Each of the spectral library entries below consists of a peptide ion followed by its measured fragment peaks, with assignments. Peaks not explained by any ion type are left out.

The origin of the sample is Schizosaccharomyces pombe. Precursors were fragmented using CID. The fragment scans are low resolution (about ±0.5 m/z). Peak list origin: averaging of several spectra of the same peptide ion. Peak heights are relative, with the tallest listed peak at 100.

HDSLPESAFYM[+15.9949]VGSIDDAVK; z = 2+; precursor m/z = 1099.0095
432.3 24 y4
435.3 20 b4-H2O
747.3 18 y7
804.5 41 y8
805.4 15 y8 13C
837.4 17 b8
903.4 24 y9
984.4 23 b9
1050.6 29 y10
1147.6 23 b10
1213.6 33 y11
1360.6 37 y12
1361.6 15 y12 13C
1393.6 26 b12
1394.6 18 b12 13C
1431.5 25 y13
1518.6 24 y14
1744.8 100 y16
1745.7 82 y16 13C
1765.8 23 b16
1766.8 18 b16 13C
1880.8 33 b17
1881.8 21 b17 13C
1945.0 38 y18
1945.9 30 y18 13C
Estimated probability: 0.99

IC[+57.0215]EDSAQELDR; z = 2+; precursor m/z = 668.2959
274.2 17 b2
290.2 14 y2
403.3 20 y3 or b3
518.3 11 b4
532.4 28 y4
611.7 42 y10(2+)
643.4 17 y5-NH3
658.3 31 b6-H2O
659.1 59 precursor-H2O(2+)
660.4 12 y5
731.3 20 y6
732.4 8 y6 13C
804.3 7 b7
818.4 27 y7
819.4 7 y7 13C
933.4 48 y8 or b8
1062.4 100 y9
1063.5 32 y9 13C
1161.6 8 b10
Estimated probability: 0.99

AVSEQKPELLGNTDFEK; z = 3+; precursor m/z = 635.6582
462.3 4 y8(2+)
515.3 3 b5
548.5 12 b10(2+)
576.7 3 b11(2+)
696.0 5 y12(2+)
753.4 8 y6
792.3 4 y7-H2O
810.3 31 y7
811.4 10 y7 13C
859.3 13 y15-NH3(2+) or y15-H2O(2+)
868.1 100 y15(2+)
923.5 3 y8
982.4 5 b9
Estimated probability: 0.99

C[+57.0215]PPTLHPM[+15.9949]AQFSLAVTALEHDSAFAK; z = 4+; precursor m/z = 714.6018
523.2 7 y5
638.4 7 y6
680.6 8 y13(2+)
775.3 15 y7
780.3 10 y15(2+)
854.2 11 y16(2+)
866.9 100 y24(3+)
904.3 9 y8
1017.5 7 y9
Estimated probability: 0.99